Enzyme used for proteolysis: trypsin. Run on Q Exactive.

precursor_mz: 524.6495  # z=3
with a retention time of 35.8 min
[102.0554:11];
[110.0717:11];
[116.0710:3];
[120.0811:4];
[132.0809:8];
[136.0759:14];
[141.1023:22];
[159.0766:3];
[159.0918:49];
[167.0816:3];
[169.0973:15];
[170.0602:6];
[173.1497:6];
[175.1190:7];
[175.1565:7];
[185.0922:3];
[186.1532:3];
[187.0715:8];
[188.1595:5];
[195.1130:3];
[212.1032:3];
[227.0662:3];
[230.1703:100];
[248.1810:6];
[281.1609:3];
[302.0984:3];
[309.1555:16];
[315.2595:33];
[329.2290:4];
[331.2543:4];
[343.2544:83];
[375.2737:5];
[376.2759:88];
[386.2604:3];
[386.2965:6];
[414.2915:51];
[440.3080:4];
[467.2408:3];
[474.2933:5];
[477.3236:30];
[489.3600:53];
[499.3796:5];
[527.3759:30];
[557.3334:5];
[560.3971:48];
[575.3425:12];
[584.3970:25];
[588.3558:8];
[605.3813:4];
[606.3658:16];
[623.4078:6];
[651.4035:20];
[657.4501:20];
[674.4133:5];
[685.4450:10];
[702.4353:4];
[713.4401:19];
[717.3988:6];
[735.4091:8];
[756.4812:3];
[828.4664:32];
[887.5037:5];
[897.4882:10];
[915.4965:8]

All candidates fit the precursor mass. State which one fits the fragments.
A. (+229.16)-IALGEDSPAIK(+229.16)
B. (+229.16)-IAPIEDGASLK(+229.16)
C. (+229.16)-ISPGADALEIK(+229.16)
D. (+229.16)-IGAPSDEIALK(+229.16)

The answer is A, (+229.16)-IALGEDSPAIK(+229.16). Matched b and y ions: 12 for A, 4 for B, 3 for C and 4 for D.

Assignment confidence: high
Matched peaks: [(102.0554, "immonium E"), (141.1023, "internal-PA-CO"), (159.0766, "internal-GE-CO"), (167.0816, "internal-SP-H2O"), (169.0973, "internal-PA"), (185.0922, "internal-SP"), (187.0715, "internal-GE"), (230.1703, "whole tag"), (302.0984, "internal-GED"), (315.2595, "a1"), (329.2290, "y4++"), (343.2544, "b1"), (376.2759, "y1"), (386.2965, "a2"), (414.2915, "b2"), (489.3600, "y2"), (499.3796, "a3"), (527.3759, "b3"), (560.3971, "y3"), (584.3970, "b4"), (657.4501, "y4"), (685.4450, "a5"), (713.4401, "b5"), (828.4664, "b6"), (887.5037, "a7"), (897.4882, "b7-H2O"), (915.4965, "b7")]